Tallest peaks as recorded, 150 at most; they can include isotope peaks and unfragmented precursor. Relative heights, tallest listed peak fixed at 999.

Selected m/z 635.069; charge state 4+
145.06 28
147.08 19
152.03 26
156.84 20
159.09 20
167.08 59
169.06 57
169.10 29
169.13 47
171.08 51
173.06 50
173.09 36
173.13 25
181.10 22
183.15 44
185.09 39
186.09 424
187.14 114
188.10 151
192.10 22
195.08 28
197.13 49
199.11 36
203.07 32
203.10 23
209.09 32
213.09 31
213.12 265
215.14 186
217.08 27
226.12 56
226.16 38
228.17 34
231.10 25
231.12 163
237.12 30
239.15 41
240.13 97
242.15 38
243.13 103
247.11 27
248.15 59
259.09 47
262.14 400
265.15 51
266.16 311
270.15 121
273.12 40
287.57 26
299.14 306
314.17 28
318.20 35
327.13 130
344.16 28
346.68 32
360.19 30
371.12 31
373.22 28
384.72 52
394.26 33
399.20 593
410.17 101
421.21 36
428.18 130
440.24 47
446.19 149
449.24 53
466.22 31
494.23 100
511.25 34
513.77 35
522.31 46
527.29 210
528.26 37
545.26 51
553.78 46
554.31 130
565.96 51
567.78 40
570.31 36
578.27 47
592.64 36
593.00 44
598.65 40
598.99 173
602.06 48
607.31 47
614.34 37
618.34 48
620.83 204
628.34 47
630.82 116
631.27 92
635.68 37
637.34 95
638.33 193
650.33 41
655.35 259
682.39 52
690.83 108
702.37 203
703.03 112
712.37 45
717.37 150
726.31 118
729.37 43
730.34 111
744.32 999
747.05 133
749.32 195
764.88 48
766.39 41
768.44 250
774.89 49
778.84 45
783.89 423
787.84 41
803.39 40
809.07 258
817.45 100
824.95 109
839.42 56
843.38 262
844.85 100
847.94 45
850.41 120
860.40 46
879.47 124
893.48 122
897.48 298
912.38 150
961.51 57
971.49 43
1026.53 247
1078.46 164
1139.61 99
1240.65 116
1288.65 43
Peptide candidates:
1. [+42.0106]-AGQSDKDVKYYTLEEIQKHKD	very high
Modifications: acetylation on the N-terminus
Elemental formula: C111H173N29O39
Calculated monoisotopic mass: 2536.2445 Da
Intensity explained: 60%
Bond coverage: 15 of 20
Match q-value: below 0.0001
Protein match: Cytochrome b5 (Cyb5a, P56395)
Protein positions: 2-22
Taxon: Mus musculus
Residues whose order the peaks leave open: A1-G2, S4-D7, K20-D21
Peak identities: y2 +KD (262.14); y3 +H (399.20); y4 +K (527.29); y5 +Q (655.35); y6 +I (768.44); y6++ (384.72); y7 +E (897.48); y7++ (449.24); y8 +E (1026.53); y8++ (513.77); y9 +L (1139.61); y9++ (570.31); y10 +T (1240.65); y10++ (620.83); y11++ +Y (702.37); y12++ +Y (783.89); y13++ +K (847.94); y14+++ +V (598.65); y18+++ (747.05); b2 +[+42.0106]-AG (171.08); b3 +Q (299.14); b7 (744.32); b8 +V (843.38); b9 +K (971.49); b10++ +Y (567.78); y5-H2O (637.34); y5-NH3 (638.33); y7-H2O (879.47); y7-H2O++ (440.24); y12-H2O++ (774.89); b7-H2O (726.31); b12-H2O++ (690.83); precursor-NH3++++ (630.82); internal-GQ (186.09); internal-TL-CO (187.14); internal-TL-H2O (197.13); internal-SD (203.07); internal-TL (215.14); internal-VK (228.17); internal-EE-CO (231.10); internal-IQ (242.15); internal-LE (243.13); internal-EE (259.09); internal-KH (266.16); internal-GQS (273.12); internal-YY (327.13); internal-KHK (394.26); internal-YYT-H2O (410.17); internal-YYT (428.18); internal-SDKD (446.19); internal-QKHK (522.31)

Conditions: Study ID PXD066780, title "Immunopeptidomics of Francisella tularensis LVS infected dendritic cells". Data were acquired on peptides that had not been treated with a protease. The peptides were measured on Q Exactive.